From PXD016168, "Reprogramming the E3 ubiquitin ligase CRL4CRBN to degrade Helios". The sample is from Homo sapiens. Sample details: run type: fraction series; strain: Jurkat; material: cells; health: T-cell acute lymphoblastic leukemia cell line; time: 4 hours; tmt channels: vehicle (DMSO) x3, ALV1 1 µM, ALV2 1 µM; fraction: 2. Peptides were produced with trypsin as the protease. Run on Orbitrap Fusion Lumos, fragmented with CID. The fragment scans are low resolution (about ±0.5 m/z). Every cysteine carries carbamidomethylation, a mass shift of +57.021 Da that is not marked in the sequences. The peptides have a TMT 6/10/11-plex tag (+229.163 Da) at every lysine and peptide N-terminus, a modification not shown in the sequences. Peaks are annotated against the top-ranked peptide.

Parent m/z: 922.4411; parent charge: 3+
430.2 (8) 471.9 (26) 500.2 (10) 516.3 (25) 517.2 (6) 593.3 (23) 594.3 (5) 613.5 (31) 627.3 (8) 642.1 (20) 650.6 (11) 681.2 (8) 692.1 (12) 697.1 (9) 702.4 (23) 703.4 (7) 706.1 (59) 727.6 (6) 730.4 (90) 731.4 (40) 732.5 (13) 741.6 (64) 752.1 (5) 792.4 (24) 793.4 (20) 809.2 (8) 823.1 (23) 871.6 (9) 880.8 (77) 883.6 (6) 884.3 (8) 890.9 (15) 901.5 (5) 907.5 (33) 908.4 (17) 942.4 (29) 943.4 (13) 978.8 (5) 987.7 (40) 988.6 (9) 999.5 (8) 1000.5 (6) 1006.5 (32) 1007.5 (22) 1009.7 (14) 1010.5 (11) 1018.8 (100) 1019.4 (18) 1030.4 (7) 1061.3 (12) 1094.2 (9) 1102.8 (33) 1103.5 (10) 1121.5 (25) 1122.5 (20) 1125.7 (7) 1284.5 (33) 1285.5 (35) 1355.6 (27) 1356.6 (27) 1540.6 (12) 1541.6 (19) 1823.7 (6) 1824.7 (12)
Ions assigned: y4 at 516.3, y6 +FT[+27.9949] at 792.4, y7 +D at 907.5, y8 +V at 1006.5, y9 +D at 1121.5, y10 +Y at 1284.5, y11 +A at 1355.6, y13 +GQ at 1540.6, y15^2+ +PE at 884.3, y16 +G at 1823.7, y18^2+ +PD at 1018.8, b2 +VT at 430.2, b3 +Y at 593.3, b4 +H at 730.4, b6 +PD at 942.4, b6^2+ at 471.9, b7 +G at 999.5, b7^2+ at 500.2, b9^2+ +PE at 613.5, b10^2+ +G at 642.1, b11^2+ +Q at 706.1, b12^2+ +A at 741.6, b13^2+ +Y at 823.1, b14^2+ +D at 880.8, b16^2+ +VD at 987.7, b17^2+ +F at 1061.3, b18^2+ +T[+27.9949] at 1125.7, y5-18 at 627.3, y9-18 at 1103.5, b11-18^2+ at 697.1, b14-18^2+ at 871.6, a4 at 702.4, y4 isotope at 517.2, b3 isotope at 594.3, b4 isotope at 731.4, y7 isotope at 908.4, b6 isotope at 943.4, b7 isotope at 1000.5, y8 isotope at 1007.5, y9 isotope at 1122.5, y11 isotope at 1356.6
Match: VTYHPDGPEGQAYDVDFT[+27.9949]PPFR - 90%
Modifications: formylation on T18; Molecular formula: C124[13C]4H178N29[15N]O39; Precursor mass error: +1.5 ppm; Cleavages seen: 15 of 21; Source protein: Lysine--tRNA ligase (KARS1, Q15046); Protein positions: 371-392; Taxon: Homo sapiens; Precursor neutral mass: 2764.301 Da; Order not fixed by the main ion series: V1-T2, P5-D6, P8-E9, P19-R22